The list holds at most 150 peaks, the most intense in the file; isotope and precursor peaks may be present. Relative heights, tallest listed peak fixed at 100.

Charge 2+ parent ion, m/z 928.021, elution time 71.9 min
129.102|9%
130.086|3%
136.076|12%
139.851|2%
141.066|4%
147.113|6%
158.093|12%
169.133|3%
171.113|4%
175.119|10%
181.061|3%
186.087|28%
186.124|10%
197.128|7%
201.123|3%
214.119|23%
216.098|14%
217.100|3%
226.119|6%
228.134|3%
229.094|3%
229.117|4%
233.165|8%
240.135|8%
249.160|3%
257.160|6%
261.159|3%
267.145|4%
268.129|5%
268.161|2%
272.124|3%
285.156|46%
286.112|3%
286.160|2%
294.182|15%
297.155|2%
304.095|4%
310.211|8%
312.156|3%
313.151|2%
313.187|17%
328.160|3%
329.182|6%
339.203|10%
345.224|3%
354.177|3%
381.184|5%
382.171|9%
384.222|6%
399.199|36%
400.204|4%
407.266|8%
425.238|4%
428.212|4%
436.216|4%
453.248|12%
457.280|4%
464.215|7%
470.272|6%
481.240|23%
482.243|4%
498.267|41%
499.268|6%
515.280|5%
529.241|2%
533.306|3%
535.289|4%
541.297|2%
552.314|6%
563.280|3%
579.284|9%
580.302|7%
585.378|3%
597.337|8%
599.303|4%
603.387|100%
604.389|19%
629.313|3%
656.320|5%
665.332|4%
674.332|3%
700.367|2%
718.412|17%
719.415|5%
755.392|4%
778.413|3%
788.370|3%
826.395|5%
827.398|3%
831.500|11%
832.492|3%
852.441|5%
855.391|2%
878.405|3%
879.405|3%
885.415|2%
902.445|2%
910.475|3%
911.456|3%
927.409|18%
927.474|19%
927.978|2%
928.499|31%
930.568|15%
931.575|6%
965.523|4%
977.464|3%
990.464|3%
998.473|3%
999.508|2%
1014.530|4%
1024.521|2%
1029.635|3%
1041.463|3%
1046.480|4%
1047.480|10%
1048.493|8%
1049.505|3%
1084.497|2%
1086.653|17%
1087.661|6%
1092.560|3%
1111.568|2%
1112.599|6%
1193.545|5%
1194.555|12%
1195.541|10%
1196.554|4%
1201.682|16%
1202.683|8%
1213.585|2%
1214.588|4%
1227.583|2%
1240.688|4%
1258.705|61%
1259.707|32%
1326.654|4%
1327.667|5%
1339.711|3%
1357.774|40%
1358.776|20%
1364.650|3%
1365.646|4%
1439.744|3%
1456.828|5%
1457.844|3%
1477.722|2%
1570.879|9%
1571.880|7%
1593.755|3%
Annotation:
ion	m/z
y1 +K	147.113
y2 +F	294.182
y3 +I	407.266
y5 +PV	603.387
y6 +D	718.412
y7 +I	831.500
y8 +V	930.568
y9 +V	1029.635
y10 +G	1086.653
y11 +N[Deamidated]	1201.682
y12 +G	1258.705
y13 +V	1357.774
y14 +V	1456.828
y15 +N	1570.879
b2 +NA	186.087
b3 +V	285.156
b4 +N	399.199
b5 +V	498.267
b6 +V	597.337
y1-H2O	129.102
y1-NH3	130.086
y12-H2O	1240.688
b3-H2O	267.145
b3-NH3	268.129
b4-H2O	381.184
b4-NH3	382.171
b5-NH3	481.240
a2	158.093
a3	257.160
a5	470.272
PV-CO internal	169.133
AV internal	171.113
VN-CO internal	186.124
PV internal	197.128
ID-CO internal	201.123
VN internal	214.119
ID internal	229.117
IF-CO internal	233.165
IF internal	261.159
VGN[Deamidated] internal	272.124
PVI internal	310.211
DPV internal	312.156
VNV internal	313.187
AVNV internal	384.222
VIDP internal	425.238
PVIF internal	457.280
b3 M+1	286.160
b4 M+1	400.204
b5-NH3 M+1	482.243
b5 M+1	499.268
y5 M+1	604.389
y6 M+1	719.415
y8 M+1	931.575
y10 M+1	1087.661
y11 M+1	1202.683
y12 M+1	1259.707
y13 M+1	1358.776
y15 M+1	1571.880
Peptide candidates:
  NAVNVVGN[Deamidated]GVVIDPVIFK (99%)
Monoisotopic mass: 1854.0251 Da
Cleavages seen: 15 of 17
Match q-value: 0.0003
Source protein: Adenylosuccinate synthetase (purA, A0A1H4Q290)
Protein positions: 63-80
Neutral mass: 1854.027 Da

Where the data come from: The sample was taken from Maribacter sp. MAR_2009_72. Sample details: strain: MAR_2009_72 (DSM 29384); material: cells; medium: HaHa_100V with 0.3 g/L casamino acids; treatment: galactose; dose: 2 g/L; time: harvest at OD600 0.25. Cleavage enzyme: trypsin. The fragmentation method was HCD, and the measurements were made on Q Exactive HF.